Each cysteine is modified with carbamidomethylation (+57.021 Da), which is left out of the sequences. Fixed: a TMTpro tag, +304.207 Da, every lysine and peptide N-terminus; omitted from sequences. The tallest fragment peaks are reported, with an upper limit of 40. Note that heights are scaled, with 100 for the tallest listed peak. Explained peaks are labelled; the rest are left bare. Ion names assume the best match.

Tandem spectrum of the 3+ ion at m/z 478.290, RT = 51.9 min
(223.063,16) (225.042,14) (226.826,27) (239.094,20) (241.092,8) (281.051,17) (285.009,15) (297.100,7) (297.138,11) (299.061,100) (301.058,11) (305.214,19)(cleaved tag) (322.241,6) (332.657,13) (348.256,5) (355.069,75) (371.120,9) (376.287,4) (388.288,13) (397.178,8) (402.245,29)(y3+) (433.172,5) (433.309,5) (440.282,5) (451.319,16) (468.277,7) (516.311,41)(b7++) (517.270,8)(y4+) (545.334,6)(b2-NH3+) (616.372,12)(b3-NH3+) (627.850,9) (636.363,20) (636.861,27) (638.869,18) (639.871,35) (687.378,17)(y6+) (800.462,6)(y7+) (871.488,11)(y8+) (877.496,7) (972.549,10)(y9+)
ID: RTALGIDINR, probability 99%
Chemical formula: C55[13C]7H110N18[15N]2O18; Theoretical neutral mass: 1431.8483 Da; Protein: DNA repair protein RadA (radA, Q6MJQ7); Observed mass: 1431.848 Da; Order not fixed by the main ion series: G5-I6, I8-R10

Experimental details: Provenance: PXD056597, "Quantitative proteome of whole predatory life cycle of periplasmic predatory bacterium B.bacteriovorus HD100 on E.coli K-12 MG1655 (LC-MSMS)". Sample: Bdellovibrio bacteriovorus HD100. Experimental condition: strain: HD100 and K-12 MG1655; material: cell pellet; genotype: wild type; medium: Ca/HEPES buffer. Digestion was done with trypsin. Data acquired on Orbitrap Fusion Lumos.